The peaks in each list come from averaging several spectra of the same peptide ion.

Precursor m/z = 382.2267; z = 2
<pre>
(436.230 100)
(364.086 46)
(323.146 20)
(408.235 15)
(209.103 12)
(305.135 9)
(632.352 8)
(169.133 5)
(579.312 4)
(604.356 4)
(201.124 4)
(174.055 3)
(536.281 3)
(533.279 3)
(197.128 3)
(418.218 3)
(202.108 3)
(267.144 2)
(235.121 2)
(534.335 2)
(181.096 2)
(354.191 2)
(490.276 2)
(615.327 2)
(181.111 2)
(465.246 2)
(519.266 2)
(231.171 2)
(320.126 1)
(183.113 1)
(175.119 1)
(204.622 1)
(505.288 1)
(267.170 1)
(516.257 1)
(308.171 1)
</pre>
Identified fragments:
169.133: PV-CO internal
181.111: a2
197.128: PV internal
209.103: b2
231.171: y2
267.144: b5²⁺
305.135: b3-H2O
323.146: b3
408.235: a4
418.218: b4-H2O
436.230: b4
505.288: a5
516.257: b5-NH3
533.279: b5
604.356: a6
615.327: b6-NH3
632.352: b6
First choice: HANLPVL (confidence 0.98)
Elemental formula: C35H58N10O9; From protein: Universal stress protein UP12 (uspG, P39177); Residues: 133-139; Species: Escherichia coli; Residues the ladder does not order: H1-A2

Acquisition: In terms of species, the sample is from Escherichia coli. Tandem mass spectra were obtained by HCD.